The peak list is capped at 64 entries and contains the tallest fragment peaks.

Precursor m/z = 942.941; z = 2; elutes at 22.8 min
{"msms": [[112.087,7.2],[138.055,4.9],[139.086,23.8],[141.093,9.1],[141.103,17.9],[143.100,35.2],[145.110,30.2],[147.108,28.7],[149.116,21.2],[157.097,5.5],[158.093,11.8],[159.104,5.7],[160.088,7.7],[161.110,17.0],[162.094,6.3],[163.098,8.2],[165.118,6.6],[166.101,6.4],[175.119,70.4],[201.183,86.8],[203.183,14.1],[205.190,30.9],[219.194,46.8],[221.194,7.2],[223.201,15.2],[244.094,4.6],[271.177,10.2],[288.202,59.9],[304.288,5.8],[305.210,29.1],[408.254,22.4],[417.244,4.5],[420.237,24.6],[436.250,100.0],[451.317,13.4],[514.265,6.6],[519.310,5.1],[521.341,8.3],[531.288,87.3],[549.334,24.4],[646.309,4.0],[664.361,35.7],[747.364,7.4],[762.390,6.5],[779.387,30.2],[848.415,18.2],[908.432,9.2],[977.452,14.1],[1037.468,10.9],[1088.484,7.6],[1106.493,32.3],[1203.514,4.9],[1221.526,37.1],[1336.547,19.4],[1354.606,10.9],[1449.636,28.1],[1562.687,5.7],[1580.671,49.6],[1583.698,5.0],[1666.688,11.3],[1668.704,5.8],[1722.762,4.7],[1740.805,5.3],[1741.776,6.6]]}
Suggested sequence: [iTRAQ8plex]-MLDDEETTDNELR
Confidence: very strong, 99%
PTMs: an iTRAQ 8-plex tag on the N-terminus
Elemental formula: C69[13C]7H125N20[15N]O32S
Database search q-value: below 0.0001
Source protein: Programmed cell death 6-interacting protein (A0A3Q1FN14)
Taxon: Acanthochromis polyacanthus
Order not fixed by the main ion series: none
Peaks accounted for: y1 (175.119), y2 (288.202), y3 (417.244), y4 (531.288), y5 (646.309), y6 (747.364), y7 (848.415), y8 (977.452), y9 (1106.493), y10 (1221.526), y11 (1336.547), y12 (1449.636), b1 (436.250), b2 (549.334), b3 (664.361), b4 (779.387), b5 (908.432), b6 (1037.468), b9 (1354.606), y1-17 (158.093), y2-17 (271.177), y4-17 (514.265), y9-18 (1088.484), y10-18 (1203.514), b11-17 (1580.671), a1 (408.254), a2 (521.341), internal-NE (244.094), immonium R-17 (112.087), whole tag (305.210)

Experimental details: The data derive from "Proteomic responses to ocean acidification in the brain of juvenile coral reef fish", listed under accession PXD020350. The biological material was derived from Acanthochromis polyacanthus. Experimental condition: material: whole brain; time: juvenile, 5 weeks old; extract: protein, tryptic peptides, SCX fractionated; mixed channels: control and elevated CO2 (short-term, long-term, inter-generational) for sensitive and tolerant parental phenotypes. Protein cleavage by trypsin. Which instrument? Q Exactive HF.